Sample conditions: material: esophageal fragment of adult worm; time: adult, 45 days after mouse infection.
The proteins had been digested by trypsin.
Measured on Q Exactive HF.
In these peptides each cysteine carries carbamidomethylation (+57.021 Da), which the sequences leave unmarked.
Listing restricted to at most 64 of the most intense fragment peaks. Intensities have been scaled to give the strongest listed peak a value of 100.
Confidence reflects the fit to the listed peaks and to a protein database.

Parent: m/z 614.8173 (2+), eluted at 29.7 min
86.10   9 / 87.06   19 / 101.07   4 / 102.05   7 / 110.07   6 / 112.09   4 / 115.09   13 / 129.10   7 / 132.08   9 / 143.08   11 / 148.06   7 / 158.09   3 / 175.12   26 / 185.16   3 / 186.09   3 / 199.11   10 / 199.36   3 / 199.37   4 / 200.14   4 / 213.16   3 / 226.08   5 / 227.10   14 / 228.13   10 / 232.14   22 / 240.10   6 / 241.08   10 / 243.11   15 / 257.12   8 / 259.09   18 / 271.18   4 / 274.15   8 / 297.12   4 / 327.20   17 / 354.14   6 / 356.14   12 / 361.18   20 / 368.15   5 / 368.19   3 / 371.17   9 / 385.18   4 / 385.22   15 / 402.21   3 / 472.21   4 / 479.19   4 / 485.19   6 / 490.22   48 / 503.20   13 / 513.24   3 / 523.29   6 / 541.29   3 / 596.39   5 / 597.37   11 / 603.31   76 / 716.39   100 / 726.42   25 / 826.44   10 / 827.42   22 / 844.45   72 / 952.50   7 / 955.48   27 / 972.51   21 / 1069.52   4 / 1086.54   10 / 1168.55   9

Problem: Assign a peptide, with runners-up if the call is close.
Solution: AANQQLIEEGR
Estimated confidence: 0.99
Other possibilities: none in contention

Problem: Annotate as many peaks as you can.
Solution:
86.10 imm L/I
87.06 imm N
101.07 imm Q
102.05 imm E
112.09 imm R-NH3
115.09 a2
143.08 b2
158.09 y1-NH3
175.12 y1
186.09 AN internal
232.14 y2
240.10 b3-NH3
241.08 EE-H2O internal
243.11 NQ internal
257.12 b3
259.09 EE internal
361.18 y3
368.15 b4-NH3
371.17 NQQ internal
385.18 b4
472.21 y4-H2O
490.22 y4
513.24 b5
603.31 y5
716.39 y6
826.44 y7-H2O
827.42 y7-NH3
844.45 y7
955.48 y8-NH3
972.51 y8
1069.52 y9-NH3
1086.54 y9

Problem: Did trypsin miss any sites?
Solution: No.

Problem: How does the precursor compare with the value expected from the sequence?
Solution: The mass error is -0.6 ppm, as the calculated m/z is 614.8177.